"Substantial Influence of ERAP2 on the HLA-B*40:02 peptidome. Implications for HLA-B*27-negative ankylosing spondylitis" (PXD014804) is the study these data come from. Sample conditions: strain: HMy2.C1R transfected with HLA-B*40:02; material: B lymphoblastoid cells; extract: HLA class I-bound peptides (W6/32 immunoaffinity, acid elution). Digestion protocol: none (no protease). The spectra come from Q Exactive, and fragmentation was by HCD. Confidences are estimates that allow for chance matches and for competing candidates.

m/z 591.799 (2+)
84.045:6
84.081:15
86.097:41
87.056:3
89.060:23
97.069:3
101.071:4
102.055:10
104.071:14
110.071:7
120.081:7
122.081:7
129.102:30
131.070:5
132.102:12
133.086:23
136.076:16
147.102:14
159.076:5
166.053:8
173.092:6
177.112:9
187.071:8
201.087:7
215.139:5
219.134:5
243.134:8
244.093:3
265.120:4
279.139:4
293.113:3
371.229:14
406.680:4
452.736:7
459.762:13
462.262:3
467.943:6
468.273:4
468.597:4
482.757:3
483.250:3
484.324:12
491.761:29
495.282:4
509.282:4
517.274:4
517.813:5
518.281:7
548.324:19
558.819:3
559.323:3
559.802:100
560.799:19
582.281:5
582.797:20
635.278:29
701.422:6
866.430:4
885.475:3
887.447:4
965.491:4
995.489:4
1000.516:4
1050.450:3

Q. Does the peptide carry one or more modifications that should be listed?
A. Yes, oxidation on M9.

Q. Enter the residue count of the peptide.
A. The peptide is 9 residues long.

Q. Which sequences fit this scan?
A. {"AEYRDIRLM[Oxidation]": 0.90}

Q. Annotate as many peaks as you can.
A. 166.05 y1+, 279.14 y2+, 548.32 y4+, 491.76 y7++, 201.09 b2+, 635.28 b5+, 452.74 b7++, 509.28 b8++, 215.14 y2-CH4SO+, 484.32 y4-CH4SO+, 965.49 y7-NH3+, 459.76 y7-CH4SO++, 482.76 y7-H2O++, 483.25 y7-NH3++, 1000.52 b8-NH3+, 173.09 a2+, 559.80 p-CH4SO++, 582.80 p-H2O++, 84.05 immonium E-H2O, 86.10 immonium L/I, 102.06 immonium E, 136.08 immonium Y

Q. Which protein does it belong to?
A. Proteasome activator complex subunit 1 (PSME1, Q06323), residues 207 to 215.

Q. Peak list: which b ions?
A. b2, b5, b7 and b8.

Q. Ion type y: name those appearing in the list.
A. y1, y2, y4 and y7.